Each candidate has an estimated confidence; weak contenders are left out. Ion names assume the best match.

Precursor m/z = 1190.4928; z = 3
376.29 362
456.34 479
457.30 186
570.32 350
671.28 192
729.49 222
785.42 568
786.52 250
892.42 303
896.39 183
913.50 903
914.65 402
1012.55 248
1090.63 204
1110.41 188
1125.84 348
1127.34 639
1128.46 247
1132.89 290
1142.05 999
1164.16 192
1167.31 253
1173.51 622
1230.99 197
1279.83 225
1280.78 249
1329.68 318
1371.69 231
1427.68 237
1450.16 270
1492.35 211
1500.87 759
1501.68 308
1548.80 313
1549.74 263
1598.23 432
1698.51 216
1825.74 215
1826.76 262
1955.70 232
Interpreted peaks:
y4 456.34
y5 570.32
y6 671.28
y7 785.42
y8 913.50
y9 1012.55
y12 1371.69
b1 376.29
b4 729.49
b5 892.42
b12 1825.74
b21^2 1450.16
b26^2 1698.51
y8-17 896.39
b7-98 1090.63
b18^2 or b19-98^2 1279.83
b22^2 or y13 1500.87
y4 iso1 457.30
y7 iso1 786.52
y8 iso1 914.65
b12 iso1 1826.76
Peptide call: (+304.21)-APQQYS(+79.97)EDEDDYEDEDEDVQNTNPAIR
Probability correct: 85%
Could also be: (+304.21)-APQQYSEDEDDY(+79.97)EDEDEDVQNTNPAIR - 10%
The fragments leave the site open.
Chemical formula: C138[13C]7H215N36[15N]2O65P | Precursor mass error: -0.9 ppm | Backbone bonds with an ion: 12 of 26 | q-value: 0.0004 | Protein match: Ubiquitin carboxyl-terminal hydrolase BAP1 (Bap1, Q99PU7) | Residues: 390-416 | Observed mass: 3568.457 Da | Order not shown by the fragments: P2-Q4, S6-Y12, E13-E15, D16-D18, P24-I26

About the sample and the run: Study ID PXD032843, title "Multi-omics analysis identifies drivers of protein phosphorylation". This one is from Mus musculus. Sample conditions: strain: Collaborative Cross strains (mixed in multiplex); material: kidney; treatment: fasted 6 hours; extract: Fe-NTA phosphopeptide enrichment; multiplexed samples: male and female mice of 58 Collaborative Cross strains plus pooled reference. The proteins were cleaved with trypsin. Peptide fragmentation: CID. Expect fragment mass errors of up to 0.5 m/z.